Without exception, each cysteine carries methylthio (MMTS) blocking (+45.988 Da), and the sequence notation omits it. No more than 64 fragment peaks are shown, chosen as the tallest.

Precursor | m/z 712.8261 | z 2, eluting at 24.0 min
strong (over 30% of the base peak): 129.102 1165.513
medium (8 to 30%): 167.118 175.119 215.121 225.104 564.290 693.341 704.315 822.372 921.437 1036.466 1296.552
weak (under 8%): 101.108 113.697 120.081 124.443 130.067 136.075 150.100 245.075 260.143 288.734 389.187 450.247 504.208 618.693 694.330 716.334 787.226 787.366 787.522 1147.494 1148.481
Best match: KMEDVEENFQR
Certainty: 0.99
PTMs: none; Chemical formula: C59H93N17O22S; Calculated monoisotopic mass: 1423.6402 Da; Precursor mass error: -1.8 ppm; Cleavages seen: 9 of 10; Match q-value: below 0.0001; Source protein: Pyruvate carboxylase, mitochondrial isoform X1 (LOC103506729, A0A3Q0IMQ9); Residues: 209-219; Observed mass: 1423.638 Da
Annotation: 101.108 (a1) | 120.081 (immonium F) | 175.119 (y1) | 245.075 (internal ED) | 260.143 (b2) | 389.187 (b3) | 450.247 (y3) | 504.208 (b4) | 564.290 (y4) | 693.341 (y5) | 704.315 (precursor-NH3^2) | 822.372 (y6) | 921.437 (y7) | 1036.466 (y8) | 1147.494 (y9-H2O) | 1148.481 (y9-NH3) | 1165.513 (y9) | 1296.552 (y10)

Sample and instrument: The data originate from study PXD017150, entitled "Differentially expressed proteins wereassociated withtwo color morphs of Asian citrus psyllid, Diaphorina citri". The sample was obtained from Diaphorina citri. The study compares protein profiles of blue and non-blue (gray and yellow) color morphs of the Asian citrus psyllid, which differ in flight capacity and in how efficiently they transmit the Huanglongbing-associated bacterium. It also asks how infection with that bacterium changes the abundance of immunity-related proteins in each morph. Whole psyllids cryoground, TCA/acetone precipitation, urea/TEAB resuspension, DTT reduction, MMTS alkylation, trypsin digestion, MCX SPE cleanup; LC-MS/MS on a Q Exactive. The protein sample was treated with trypsin for digestion. The instrument in this experiment was Q Exactive.